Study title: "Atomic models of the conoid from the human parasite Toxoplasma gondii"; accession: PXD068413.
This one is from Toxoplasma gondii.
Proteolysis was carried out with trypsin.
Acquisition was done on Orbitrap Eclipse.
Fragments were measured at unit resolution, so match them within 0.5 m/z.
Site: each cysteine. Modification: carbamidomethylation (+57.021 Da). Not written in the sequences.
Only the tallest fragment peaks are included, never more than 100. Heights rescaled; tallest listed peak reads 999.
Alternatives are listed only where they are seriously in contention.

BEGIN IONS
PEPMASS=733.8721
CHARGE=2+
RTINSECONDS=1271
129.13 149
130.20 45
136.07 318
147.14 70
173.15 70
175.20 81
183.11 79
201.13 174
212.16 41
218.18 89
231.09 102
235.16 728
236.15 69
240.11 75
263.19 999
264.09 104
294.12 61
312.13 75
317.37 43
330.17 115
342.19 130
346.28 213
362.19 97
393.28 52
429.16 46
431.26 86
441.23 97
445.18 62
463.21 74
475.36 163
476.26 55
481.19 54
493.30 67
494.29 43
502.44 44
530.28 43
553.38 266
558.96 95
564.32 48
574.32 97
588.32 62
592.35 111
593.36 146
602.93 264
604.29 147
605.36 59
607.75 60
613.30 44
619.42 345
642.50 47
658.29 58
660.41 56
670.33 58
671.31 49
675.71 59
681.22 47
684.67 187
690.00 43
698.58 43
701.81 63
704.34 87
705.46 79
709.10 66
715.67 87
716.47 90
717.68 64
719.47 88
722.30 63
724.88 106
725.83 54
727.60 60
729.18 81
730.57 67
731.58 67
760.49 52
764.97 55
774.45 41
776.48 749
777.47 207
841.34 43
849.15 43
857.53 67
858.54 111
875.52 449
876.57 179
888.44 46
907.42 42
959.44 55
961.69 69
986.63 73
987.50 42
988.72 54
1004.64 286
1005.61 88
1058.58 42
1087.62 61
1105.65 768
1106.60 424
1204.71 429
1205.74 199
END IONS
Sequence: VYVTEVGDEEKAK - secure, 99%
Chemical formula: C64H103N15O24
Monoisotopic mass: 1465.7300 Da
Matched intensity: 66%
Cleavages seen: 12 of 12
Protein: Apicomplexan specific, related protein (TGME49_223790, S8G5H2)
Location: 689-701
Order not shown by the fragments: none
Peaks accounted for: 129.13: y1-H2O, 136.07: Imm-Y, 147.14: y1, 201.13: y2-NH3, 218.18: y2, 235.16: a2, 263.19: b2, 346.28: y3, 362.19: b3, 475.36: y4, 476.26: y4 isotope, 553.38: y10 2+, 564.32: a5, 574.32: b5-H2O, 592.35: b5, 602.93: y11 2+, 604.29: y5, 605.36: y5 isotope, 684.67: y12 2+, 719.47: y6, 724.88: parent-H2O 2+, 776.48: y7, 777.47: y7 isotope, 857.53: y8-H2O, 858.54: y8-NH3, 875.52: y8, 876.57: y8 isotope, 986.63: y9-H2O, 1004.64: y9, 1005.61: y9 isotope, 1087.62: y10-H2O, 1105.65: y10, 1106.60: y10 isotope, 1204.71: y11, 1205.74: y11 isotope